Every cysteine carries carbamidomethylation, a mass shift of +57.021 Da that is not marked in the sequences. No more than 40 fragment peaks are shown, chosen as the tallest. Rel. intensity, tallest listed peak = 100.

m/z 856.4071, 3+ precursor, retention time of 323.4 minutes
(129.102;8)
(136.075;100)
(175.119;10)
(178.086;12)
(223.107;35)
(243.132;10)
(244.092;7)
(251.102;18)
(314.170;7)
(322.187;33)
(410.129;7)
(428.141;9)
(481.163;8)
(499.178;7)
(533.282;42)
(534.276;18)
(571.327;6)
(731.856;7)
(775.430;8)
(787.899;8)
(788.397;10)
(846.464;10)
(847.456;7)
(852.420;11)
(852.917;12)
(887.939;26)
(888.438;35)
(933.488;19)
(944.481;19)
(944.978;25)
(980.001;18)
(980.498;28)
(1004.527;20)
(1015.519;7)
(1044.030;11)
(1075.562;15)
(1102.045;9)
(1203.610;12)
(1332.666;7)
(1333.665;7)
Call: YSN(deam)DGAALAELEEQAASANKPNFR (prob. 0.95)
Bonds covered: 16 of 23
Protein: A-kinase anchor protein 4 (AKAP4, Q5JQC9)
Residues: 714-737
Protein's organism: Homo sapiens
Order not fixed by the main ion series: Y1-S2, N3-D4, L11-E12, E13-Q14, A18-K20, P21-N22
Labelled peaks:
(129.102;8) "?"
(136.075;100) "Y immonium"
(175.119;10) "y(1)+"
(178.086;12) "?"
(223.107;35) "a(2)+"
(243.132;10) "int. EL"
(244.092;7) "int. DGA"
(251.102;18) "b(2)+"
(314.170;7) "int. LAE"
(322.187;33) "y(2)+"
(410.129;7) "?"
(428.141;9) "?"
(481.163;8) "?"
(499.178;7) "?"
(533.282;42) "y(4)+"
(534.276;18) "?"
(571.327;6) "?"
(731.856;7) "?"
(775.430;8) "?"
(787.899;8) "y(14)++"
(788.397;10) "y(14)++ iso1"
(846.464;10) "y(7)+"
(847.456;7) "?"
(852.420;11) "y(15)++"
(852.917;12) "y(15)++ iso1"
(887.939;26) "y(16)++"
(888.438;35) "y(16)++ iso1"
(933.488;19) "y(8)+"
(944.481;19) "y(17)++"
(944.978;25) "y(17)++ iso1"
(980.001;18) "y(18)++"
(980.498;28) "y(18)++ iso1"
(1004.527;20) "y(9)+"
(1015.519;7) "y(19)++"
(1044.030;11) "y(20)++"
(1075.562;15) "y(10)+"
(1102.045;9) "?"
(1203.610;12) "?"
(1332.666;7) "y(12)+"
(1333.665;7) "y(12)+ iso1"

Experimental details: The sample was obtained from Homo sapiens. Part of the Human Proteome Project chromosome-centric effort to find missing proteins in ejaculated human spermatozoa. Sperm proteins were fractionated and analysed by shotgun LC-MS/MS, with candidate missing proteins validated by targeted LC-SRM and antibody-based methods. The sample: material: ejaculated spermatozoa. Cleaved with trypsin. Fragmented using HCD.